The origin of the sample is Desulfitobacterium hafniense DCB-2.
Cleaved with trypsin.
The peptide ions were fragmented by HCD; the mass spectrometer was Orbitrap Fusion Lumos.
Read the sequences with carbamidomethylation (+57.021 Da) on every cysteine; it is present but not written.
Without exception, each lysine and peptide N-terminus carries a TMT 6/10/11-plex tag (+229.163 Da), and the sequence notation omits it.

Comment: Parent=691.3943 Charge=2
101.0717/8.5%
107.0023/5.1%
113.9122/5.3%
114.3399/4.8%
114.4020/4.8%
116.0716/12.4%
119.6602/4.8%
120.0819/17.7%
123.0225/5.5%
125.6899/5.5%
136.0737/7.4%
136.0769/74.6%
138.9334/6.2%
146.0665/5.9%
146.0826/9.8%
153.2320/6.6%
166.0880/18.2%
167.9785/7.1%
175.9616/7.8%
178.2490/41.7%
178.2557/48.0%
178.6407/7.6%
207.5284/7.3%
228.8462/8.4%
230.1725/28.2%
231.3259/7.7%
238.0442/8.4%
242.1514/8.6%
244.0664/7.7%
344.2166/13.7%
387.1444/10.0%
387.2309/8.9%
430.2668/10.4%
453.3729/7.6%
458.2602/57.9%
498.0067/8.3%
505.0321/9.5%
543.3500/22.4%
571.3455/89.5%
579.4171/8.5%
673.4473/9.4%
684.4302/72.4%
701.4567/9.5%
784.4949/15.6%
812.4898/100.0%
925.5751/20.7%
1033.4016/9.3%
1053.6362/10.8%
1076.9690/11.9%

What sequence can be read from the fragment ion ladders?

At charge 2+, a precursor m/z of 691.3943 gives a neutral mass of 1380.774 Da.

b ladder, read from the N-terminal end, beginning with a proton (1.007):
b1 344.2166: +343.2093 = N with the terminal +229.16
b2 458.2602: +114.0436 = N
b3 571.3455: +113.0853 = L/I
b4 684.4302: +113.0847 = L/I
b5 812.4898: +128.0596 = Q
b6 925.5751: +113.0853 = L/I
b7 1053.6362: +128.0611 = Q
From the end of the b ladder to the whole peptide (MH+, less water): 310.13 = possibly F + Y

That gives NNLLQLQ<310.13>; these steps do not settle the rest. L is written for L/I.

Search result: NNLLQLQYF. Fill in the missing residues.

310.13 = YF (calculated 310.132)
Total: 1380.760 Da calculated, 1380.774 Da from the precursor.

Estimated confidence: 99%
Explained peaks: 101.07 = Q immonium; 120.08 = F immonium; 136.08 = Y immonium; 166.09 = y1; 230.17 = tag ion; 242.15 = internal-LQ; 344.22 = b1; 430.27 = a2; 458.26 = b2; 543.35 = a3; 571.35 = b3; 684.43 = b4; 784.49 = a5; 812.49 = b5; 925.58 = b6; 1053.64 = b7